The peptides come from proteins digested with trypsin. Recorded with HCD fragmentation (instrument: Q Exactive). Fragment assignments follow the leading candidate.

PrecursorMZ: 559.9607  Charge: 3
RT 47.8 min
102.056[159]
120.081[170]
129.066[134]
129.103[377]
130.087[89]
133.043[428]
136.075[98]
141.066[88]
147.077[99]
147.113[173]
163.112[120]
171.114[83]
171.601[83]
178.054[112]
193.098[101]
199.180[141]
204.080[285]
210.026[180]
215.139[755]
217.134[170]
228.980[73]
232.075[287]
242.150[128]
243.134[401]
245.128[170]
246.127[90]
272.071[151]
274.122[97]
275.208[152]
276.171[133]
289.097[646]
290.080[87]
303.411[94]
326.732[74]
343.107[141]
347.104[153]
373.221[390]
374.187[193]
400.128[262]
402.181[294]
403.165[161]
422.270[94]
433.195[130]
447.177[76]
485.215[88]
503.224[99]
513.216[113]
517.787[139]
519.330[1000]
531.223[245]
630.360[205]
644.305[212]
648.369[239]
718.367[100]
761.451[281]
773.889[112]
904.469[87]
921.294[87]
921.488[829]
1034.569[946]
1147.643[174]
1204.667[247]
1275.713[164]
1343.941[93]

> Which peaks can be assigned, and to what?
imm E 102.056; imm F 120.081; int(AG) 129.066; y1-H2O 129.103; y1-NH3 130.087; imm C(cam) 133.043; y1 147.113; int(GI) 171.114; int(C[Carbamidomethyl]A-CO) 204.080; a2 215.139; int(PF-CO) 217.134; int(C[Carbamidomethyl]A) 232.075; int(AGI) 242.150; b2 243.134; int(PF) 245.128; int(IC[Carbamidomethyl]-CO) 246.127; int(EC[Carbamidomethyl]-H2O) 272.071; int(IC[Carbamidomethyl]) 274.122; y2 275.208; int(FK) 276.171; int(C[Carbamidomethyl]AG) 289.097; int(EC[Carbamidomethyl]) 290.080; int(PFK) 373.221; int(C[Carbamidomethyl]AGI) 402.181; b3 403.165; y3 422.270; a5 503.224; b5-H2O 513.216; y8(2+) 517.787; y4 519.330; b5 531.223; y5-H2O 630.360; b6 644.305; y5 648.369; y12(2+) 718.367; y6 761.451; y13-H2O(2+) 773.889; y7-NH3 904.469; y7 921.488; y8 1034.569; y9 1147.643; y10 1204.667; y11 1275.713

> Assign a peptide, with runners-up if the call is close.
IEC[Carbamidomethyl]AGIIC[Carbamidomethyl]LEPFKK (confident, 99%)

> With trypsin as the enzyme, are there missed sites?
1 skipped, after K13.

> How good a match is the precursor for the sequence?
Computed m/z 559.9616, giving -1.6 ppm error.

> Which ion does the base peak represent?
m/z 519.330 is y4: the last 4 residues (PFKK), charge 1+.